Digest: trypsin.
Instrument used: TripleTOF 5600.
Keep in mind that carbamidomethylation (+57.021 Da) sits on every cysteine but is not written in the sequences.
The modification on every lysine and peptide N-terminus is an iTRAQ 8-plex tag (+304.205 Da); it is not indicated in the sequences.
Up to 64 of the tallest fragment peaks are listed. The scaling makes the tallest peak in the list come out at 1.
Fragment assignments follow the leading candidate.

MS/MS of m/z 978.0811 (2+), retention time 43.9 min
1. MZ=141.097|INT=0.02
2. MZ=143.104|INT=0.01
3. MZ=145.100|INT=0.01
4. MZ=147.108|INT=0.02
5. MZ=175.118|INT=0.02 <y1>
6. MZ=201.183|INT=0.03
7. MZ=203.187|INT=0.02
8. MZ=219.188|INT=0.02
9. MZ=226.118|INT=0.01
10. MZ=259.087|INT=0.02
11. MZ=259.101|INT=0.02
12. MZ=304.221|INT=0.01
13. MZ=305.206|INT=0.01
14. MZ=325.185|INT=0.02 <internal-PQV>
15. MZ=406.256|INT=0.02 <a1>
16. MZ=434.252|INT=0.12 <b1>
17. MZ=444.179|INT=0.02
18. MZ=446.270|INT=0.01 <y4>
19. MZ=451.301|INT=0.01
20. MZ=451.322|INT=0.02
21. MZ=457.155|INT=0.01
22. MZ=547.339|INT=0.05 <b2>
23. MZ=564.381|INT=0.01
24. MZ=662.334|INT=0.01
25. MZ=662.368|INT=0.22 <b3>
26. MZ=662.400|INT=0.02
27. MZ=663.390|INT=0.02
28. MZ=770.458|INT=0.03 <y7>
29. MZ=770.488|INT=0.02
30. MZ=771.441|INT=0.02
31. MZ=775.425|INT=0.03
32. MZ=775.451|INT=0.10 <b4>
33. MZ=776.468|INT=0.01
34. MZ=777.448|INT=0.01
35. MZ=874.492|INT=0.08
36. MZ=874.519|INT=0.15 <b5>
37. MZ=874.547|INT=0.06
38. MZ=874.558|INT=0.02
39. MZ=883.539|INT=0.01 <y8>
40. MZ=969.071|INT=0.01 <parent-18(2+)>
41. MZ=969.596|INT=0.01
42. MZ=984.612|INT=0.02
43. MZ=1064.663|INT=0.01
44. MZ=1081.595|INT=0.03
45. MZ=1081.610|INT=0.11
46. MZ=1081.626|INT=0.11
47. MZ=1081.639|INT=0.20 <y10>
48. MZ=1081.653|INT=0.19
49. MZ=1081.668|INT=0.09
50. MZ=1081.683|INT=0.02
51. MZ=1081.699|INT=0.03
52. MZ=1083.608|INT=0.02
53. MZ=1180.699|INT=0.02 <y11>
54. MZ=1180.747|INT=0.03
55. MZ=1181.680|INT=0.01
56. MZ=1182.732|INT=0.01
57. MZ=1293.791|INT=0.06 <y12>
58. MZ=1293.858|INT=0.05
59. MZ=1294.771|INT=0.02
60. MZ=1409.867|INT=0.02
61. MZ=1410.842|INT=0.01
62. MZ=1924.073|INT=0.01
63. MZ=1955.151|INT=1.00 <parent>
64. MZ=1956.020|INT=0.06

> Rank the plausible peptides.
ELDLVPTLPQVSLAR (0.99)

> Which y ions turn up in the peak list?
y1, y4, y7, y8, y10, y11 and y12.

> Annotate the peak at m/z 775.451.
The ion b4 gives the peak at m/z 775.451; it corresponds to the first 4 residues (ELDL), charge 1+.

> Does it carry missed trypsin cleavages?
No missed cleavages.